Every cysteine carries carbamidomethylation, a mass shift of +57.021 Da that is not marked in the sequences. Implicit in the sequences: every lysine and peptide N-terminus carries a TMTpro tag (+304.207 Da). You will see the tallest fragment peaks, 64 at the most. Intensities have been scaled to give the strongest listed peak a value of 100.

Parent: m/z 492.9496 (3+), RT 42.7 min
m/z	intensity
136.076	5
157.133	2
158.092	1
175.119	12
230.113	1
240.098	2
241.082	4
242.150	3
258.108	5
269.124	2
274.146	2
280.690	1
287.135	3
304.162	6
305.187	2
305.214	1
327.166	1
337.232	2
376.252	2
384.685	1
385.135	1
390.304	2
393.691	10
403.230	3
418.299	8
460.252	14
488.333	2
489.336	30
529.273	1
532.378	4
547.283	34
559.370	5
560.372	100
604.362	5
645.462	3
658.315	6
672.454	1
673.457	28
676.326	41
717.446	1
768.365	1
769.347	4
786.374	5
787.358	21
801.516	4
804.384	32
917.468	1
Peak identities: {"y1": 175.12, "y2": 304.16, "y3": 403.23, "y4": 460.25, "y5": 547.28, "y5++": 274.15, "y6": 676.33, "y7": 804.38, "y8": 917.47, "b1": 418.30, "b2": 489.34, "b3": 560.37, "b4": 673.46, "b5": 801.52, "y1-NH3": 158.09, "y2-NH3": 287.14, "y5-H2O": 529.27, "y6-H2O": 658.32, "y7-H2O": 786.37, "y7-NH3": 787.36, "y7-H2O++": 393.69, "a1": 390.30, "a3": 532.38, "a4": 645.46, "int(QE-CO)": 230.11, "int(QE-H2O)": 240.10, "int(IQ)": 242.15, "int(QE)": 258.11, "whole tag": 305.21}
Peptide matches:
#1 LAAIQESGVER - very strong, 99%
Formula: C57[13C]7H110N16[15N]2O21
Precursor mass error: +0.1 ppm
Cleavages seen: 10 of 10
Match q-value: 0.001
Protein: Proteasome subunit beta type-6 (Psmb6, Q60692)
Location: 209-219

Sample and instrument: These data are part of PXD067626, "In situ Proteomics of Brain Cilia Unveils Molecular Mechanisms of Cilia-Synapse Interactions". Organism: Mus musculus. Sample conditions: extract: streptavidin-enriched biotinylated proteins; fraction: fraction 4. Proteolytic enzyme: trypsin. Fragmentation | HCD.